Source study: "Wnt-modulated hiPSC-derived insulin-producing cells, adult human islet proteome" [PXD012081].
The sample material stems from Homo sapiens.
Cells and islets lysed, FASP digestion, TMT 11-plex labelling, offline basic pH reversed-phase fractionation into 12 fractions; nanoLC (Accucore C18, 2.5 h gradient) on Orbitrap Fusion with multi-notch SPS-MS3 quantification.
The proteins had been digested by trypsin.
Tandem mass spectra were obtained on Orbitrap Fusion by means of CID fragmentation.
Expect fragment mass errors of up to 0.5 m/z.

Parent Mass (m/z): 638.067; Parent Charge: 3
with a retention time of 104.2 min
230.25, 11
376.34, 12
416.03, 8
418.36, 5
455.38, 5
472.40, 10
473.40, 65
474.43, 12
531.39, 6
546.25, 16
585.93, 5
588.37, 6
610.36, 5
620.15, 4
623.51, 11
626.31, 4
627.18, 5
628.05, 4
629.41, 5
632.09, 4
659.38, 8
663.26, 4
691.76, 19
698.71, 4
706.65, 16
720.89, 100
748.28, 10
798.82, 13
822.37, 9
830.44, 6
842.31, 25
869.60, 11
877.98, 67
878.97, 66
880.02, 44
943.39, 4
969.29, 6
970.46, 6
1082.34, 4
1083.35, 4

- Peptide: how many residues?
  11 residues.

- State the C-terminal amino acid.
  K = lysine.

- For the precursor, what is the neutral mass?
  1911.179 Da, obtained as 3 × (m/z − 1.00728).

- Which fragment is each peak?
  m/z 376.34: y1
m/z 473.40: y2
m/z 830.44: y3
m/z 416.03: y3++
m/z 472.40: y4++
m/z 546.25: y5++
m/z 663.26: y7++
m/z 691.76: y8++
m/z 748.28: y9++
m/z 798.82: y10++
m/z 418.36: b2
m/z 531.39: b3
m/z 588.37: b4
m/z 659.38: b5
m/z 822.37: b6
m/z 720.89: b9++
m/z 455.38: y2-H2O
m/z 632.09: prec-H2O+++
m/z 474.43: y2 13C

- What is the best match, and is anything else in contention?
  (tmt)-STIGAYFLK(tmt)PK(tmt)
Probability: 0.99

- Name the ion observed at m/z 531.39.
  The peak at m/z 531.39 is assigned to b3, which represents the first 3 residues (STI), charge 1+.

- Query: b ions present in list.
  b2, b3, b4, b5, b6 and b9.